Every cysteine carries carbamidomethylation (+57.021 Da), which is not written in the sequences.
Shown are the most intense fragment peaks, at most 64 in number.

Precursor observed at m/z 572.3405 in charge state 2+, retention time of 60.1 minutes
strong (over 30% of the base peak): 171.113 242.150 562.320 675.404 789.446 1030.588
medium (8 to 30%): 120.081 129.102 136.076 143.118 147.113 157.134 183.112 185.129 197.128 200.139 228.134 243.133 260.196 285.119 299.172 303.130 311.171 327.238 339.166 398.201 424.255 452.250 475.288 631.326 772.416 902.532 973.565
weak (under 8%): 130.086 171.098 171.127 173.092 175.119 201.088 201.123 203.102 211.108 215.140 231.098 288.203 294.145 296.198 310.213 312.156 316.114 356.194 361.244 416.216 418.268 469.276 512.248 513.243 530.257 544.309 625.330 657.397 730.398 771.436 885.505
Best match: LGALNISGGTIK - high
Modifications: none | Formula: C50H90N14O16 | Calculated mass: 1142.6659 Da | Intensity explained: 78% | Backbone bonds with an ion: 11 of 11 | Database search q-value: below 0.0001 | Protein match: lysine--tRNA ligase (A0A3Q7JE58) | Position in protein: 646-657 | Neutral mass: 1142.666 Da
Fragment assignments: y1 at 147.113; y2 at 260.196; y3 at 361.244; y4 at 418.268; y5 at 475.288; y6 at 562.320; y7 at 675.404; y8 at 789.446; y9 at 902.532; y10 at 973.565; y11 at 1030.588; b2 at 171.113; b3 at 242.150; b5 at 469.276; y1-H2O at 129.102; y1-NH3 at 130.086; y6-H2O at 544.309; y7-H2O at 657.397; y8-H2O at 771.436; y8-NH3 at 772.416; y9-NH3 at 885.505; b5-NH3 at 452.250; a2 at 143.118; int AL-CO at 157.134; int IS-H2O at 183.112; int AL at 185.129; int TI-H2O at 197.128; int LN-CO at 200.139; int IS at 201.123; int TI at 215.140; int LN at 228.134; int ALN at 299.172; int SGGT at 303.130; int GALN at 356.194

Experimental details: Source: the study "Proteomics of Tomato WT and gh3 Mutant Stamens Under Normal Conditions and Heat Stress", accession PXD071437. The material is from Solanum lycopersicum. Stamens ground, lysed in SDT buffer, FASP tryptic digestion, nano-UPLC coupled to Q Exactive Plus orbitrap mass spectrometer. Sample conditions: strain: Micro-Tom; material: stamens from 10 mm floral buds. The digesting enzyme was trypsin.